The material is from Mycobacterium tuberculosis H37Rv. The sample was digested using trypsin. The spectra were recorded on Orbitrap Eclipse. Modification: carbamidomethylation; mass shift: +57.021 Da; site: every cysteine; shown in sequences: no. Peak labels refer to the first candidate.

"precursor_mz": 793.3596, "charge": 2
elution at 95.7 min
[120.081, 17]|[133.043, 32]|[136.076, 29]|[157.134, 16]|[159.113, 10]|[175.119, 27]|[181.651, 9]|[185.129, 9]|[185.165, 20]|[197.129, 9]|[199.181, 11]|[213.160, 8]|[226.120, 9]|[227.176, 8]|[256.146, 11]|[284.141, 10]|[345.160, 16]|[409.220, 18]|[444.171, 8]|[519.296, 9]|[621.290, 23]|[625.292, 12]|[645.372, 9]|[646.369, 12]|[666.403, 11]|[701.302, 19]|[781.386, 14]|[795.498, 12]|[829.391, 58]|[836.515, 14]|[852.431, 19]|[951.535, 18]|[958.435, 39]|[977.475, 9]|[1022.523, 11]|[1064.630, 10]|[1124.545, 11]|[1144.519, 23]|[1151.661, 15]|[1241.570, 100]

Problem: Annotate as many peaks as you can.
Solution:
1241.57  y10
829.39  y7
958.44  y8
133.04  immonium C(cam)
136.08  immonium Y
175.12  y1
621.29  y10^2
1144.52  y9
701.30  y11^2
409.22  y3
120.08  immonium F
157.13  a2
345.16  b3
625.29  y5
256.15  int PW-CO
284.14  int PW
185.13  b2
444.17  int CPW

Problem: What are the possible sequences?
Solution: AICPWEGFTDAYR
Reliability: 99%

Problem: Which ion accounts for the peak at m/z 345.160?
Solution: You are looking at b3 at m/z 345.160, which corresponds to the first 3 residues (AIC), charge 1+.

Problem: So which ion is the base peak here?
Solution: Ion: y10. m/z: 1241.570. Corresponds to the last 10 residues (PWEGFTDAYR), charge 1+.